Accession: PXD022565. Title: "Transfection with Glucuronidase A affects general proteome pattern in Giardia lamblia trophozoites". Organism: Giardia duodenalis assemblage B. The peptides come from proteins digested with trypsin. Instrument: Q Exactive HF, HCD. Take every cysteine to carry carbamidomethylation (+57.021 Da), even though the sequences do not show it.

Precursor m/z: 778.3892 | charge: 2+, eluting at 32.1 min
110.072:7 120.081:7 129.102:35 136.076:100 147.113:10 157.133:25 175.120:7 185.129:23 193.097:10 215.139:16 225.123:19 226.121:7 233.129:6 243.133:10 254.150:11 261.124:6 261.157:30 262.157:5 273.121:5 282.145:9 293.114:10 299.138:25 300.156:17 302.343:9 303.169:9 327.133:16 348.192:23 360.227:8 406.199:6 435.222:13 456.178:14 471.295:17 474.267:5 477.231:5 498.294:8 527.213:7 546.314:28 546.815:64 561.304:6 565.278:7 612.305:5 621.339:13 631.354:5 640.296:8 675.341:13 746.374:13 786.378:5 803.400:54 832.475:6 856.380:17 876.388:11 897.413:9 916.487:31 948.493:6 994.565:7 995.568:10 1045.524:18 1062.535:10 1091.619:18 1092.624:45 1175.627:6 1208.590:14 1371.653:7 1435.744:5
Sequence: AIYYELGANSNVGGK
Confidence in the match: 0.99
Formula: C69H106N18O23
Mass error: -2.6 ppm
Cleavages seen: 12 of 14
Specificity: one end was not made by the enzyme
Residues whose order the peaks leave open: A1-I2
Matched peaks: 129.102 (y1-H2O) | 136.076 (imm. Y) | 147.113 (y1) | 157.133 (a2) | 185.129 (b2) | 215.139 (internal EL-CO) | 225.123 (internal EL-H2O) | 243.133 (internal EL) | 261.157 (y3) | 273.121 (internal ANS) | 282.145 (internal ELG-H2O) | 293.114 (internal YE) | 299.138 (internal YY-CO) | 300.156 (internal ELG) | 327.133 (internal YY) | 348.192 (b3) | 360.227 (y4) | 406.199 (internal YEL) | 456.178 (internal YYE) | 474.267 (y5) | 561.304 (y6) | 612.305 (a5) | 640.296 (b5) | 675.341 (y7) | 746.374 (y8) | 786.378 (y9-NH3) | 803.400 (y9) | 916.487 (y10) | 1045.524 (y11) | 1208.590 (y12) | 1371.653 (y13)